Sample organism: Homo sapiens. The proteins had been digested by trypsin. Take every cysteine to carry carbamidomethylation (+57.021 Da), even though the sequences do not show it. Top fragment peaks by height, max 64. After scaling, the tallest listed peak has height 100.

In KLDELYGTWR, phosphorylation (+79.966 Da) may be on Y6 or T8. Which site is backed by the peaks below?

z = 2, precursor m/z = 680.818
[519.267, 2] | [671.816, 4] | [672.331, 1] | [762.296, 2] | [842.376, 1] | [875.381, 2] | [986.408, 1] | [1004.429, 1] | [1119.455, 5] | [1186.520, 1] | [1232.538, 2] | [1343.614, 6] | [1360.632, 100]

Compatible with y4 at 519.267 and b6 at 842.376: Y6. Not compatible: T8. Y6 is the modified position, so the peptide reads KLDELY[Phospho]GTWR.

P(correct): 99%
Fragment ions:
mz,ion
1360.632,precursor
1119.455,y8
671.816,precursor-H2O++
1232.538,y9
519.267,y4
875.381,y6
762.296,y5
842.376,b6
1186.520,b9
986.408,y7-H2O
1004.429,y7